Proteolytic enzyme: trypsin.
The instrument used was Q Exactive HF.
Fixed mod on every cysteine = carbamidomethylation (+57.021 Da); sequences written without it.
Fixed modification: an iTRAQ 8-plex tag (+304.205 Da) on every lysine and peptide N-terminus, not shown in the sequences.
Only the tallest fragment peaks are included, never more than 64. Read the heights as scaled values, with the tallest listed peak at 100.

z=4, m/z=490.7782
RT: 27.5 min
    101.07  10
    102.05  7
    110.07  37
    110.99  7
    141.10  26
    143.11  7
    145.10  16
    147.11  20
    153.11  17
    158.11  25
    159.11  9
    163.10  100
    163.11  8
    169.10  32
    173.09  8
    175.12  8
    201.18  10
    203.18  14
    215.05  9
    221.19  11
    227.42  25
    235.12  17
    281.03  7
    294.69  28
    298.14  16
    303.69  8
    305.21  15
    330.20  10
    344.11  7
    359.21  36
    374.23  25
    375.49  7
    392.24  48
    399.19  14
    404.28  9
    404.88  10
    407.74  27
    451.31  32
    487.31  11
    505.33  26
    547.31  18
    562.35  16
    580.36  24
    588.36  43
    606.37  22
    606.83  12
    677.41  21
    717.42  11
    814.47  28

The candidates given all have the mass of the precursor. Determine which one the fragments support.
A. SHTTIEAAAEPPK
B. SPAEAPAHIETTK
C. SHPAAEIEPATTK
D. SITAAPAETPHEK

D = SITAAPAETPHEK.

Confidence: secure
Ions assigned: 102.05 (E immonium) | 110.07 (H immonium) | 141.10 (internal AP-28) | 169.10 (internal AP) | 173.09 (internal TA) | 235.12 (internal PH) | 298.14 (internal PAE) | 305.21 (whole tag) | 359.21 (y3^2+) | 392.24 (b1) | 399.19 (internal PAET) | 404.88 (y8^3+) | 407.74 (y4^2+) | 451.31 (y1) | 487.31 (b2-18) | 505.33 (b2) | 562.35 (y2-18) | 580.36 (y2) | 588.36 (b3-18) | 606.37 (b3) | 606.83 (y8^2+) | 677.41 (b4) | 717.42 (y3) | 814.47 (y4)